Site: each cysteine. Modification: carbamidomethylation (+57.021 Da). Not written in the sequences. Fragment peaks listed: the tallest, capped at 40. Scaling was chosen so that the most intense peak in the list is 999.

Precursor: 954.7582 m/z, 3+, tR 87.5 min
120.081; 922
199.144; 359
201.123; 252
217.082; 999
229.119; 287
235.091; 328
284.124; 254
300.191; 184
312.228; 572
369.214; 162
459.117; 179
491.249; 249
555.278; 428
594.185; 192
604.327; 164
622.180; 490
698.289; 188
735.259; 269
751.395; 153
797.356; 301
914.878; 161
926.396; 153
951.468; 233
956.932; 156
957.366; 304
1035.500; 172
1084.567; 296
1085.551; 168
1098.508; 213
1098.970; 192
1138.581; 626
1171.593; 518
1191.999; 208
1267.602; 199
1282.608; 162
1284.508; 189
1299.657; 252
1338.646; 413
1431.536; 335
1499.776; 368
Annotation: 120.081 imm(F), 217.082 y(2)-H2O, 235.091 y(2), 284.124 int(PAD), 555.278 int(PSLAAD), 698.289 b(6), 797.356 b(7), 926.396 b(8), 1035.500 y(10), 1284.508 b(11), 1431.536 b(12)
Likeliest peptide: SHCIAEVENDEM[+15.9949]PADLPSLAADFVES
Confidence in the match: probable, 90%
Elemental formula: C120H184N30O47S2
Theoretical neutral mass: 2861.2372 Da
Share of listed intensity explained: 35%
From protein: Albumin (ALB, P02768)
Species: Homo sapiens
Observed mass: 2861.253 Da
Peptide ends: one end was not made by the enzyme
Order not fixed by the main ion series: S1-E6, N9-E11, P13-L16, P17-V24, E25-S26

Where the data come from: Sample origin: Homo sapiens. The peptides result from digestion with trypsin. Mass spectrometer: Q Exactive. Fragmentation method: HCD.